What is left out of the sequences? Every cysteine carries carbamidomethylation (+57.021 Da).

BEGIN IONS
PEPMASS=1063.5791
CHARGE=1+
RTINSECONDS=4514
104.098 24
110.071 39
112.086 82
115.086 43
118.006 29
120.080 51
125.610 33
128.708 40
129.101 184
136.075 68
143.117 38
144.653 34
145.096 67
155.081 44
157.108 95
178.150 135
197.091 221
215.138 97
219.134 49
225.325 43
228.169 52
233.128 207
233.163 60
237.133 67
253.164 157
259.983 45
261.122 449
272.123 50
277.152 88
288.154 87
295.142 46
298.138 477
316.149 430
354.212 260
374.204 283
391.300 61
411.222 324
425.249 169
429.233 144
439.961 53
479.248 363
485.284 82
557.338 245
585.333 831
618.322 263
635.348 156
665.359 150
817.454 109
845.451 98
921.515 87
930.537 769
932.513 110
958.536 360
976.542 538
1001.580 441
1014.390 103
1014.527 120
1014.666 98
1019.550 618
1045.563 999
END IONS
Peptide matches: {"[Acetyl]-TATLRPYLS": "confident, 99%"}
Calculated mass: 1062.5710 Da | Error: +0.8 ppm | Explained intensity: 51% | Bond coverage: 5 of 8 | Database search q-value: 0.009 | Source protein: Actin-related protein 2/3 complex subunit 4 (ARPC4, P59998) | Position in protein: 2-10 | Order not shown by the fragments: T1-T3, P6-Y7
Annotation: 112.086 imm R-17, 136.075 imm Y, 219.134 y2, 288.154 a3, 316.149 b3, 374.204 PYL internal, 411.222 b4-18, 429.233 b4, 479.248 y4, 557.338 a5, 585.333 b5, 618.322 y5-17, 635.348 y5, 665.359 b6-17, 817.454 a7, 845.451 b7, 930.537 a8, 958.536 b8, 1045.563 precursor-18

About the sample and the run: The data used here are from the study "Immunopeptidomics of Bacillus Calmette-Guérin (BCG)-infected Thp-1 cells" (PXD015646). Sample details: organism: Homo sapiens infected with Mycobacterium bovis BCG; strain: THP-1; material: macrophage-like cells (PMA-differentiated); treatment: infection with BCG-GFP; extract: HLA class I-bound peptides (W6/32 immunoprecipitation); fraction: pooled even HPLC fractions. Digestion protocol: none (no protease). Instrument used: Orbitrap Fusion Lumos.